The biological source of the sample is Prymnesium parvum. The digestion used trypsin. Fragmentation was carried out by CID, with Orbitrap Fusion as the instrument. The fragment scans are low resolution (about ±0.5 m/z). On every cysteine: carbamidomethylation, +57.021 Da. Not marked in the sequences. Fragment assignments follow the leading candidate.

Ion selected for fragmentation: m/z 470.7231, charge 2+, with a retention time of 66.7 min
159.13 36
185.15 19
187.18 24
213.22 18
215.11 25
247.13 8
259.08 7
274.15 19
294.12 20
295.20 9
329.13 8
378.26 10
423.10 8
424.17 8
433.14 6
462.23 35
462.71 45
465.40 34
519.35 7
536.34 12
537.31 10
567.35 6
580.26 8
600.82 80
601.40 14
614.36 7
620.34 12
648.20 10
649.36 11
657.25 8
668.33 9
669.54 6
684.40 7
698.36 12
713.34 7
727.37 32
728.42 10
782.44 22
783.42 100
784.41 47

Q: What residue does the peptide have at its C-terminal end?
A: Lysine (K).

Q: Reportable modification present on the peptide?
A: No, nothing to report.

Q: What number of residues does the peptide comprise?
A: 8 residues long.

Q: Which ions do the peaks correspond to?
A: b2 (159.13) | b3 (274.15) | y2 (294.12) | p-NH3^2 (462.71) | y4-NH3 (519.35) | y4 (536.34) | y5-H2O (649.36) | y6 (782.44)

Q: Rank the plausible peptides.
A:
  SADMLEFK (99%)

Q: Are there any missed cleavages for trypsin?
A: Count: 0.

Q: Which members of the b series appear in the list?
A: b2 and b3.

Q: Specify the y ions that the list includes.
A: y2, y4 and y6.

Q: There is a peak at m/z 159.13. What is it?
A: You are looking at b2 at m/z 159.13, which corresponds to the first 2 residues (SA), charge 1+.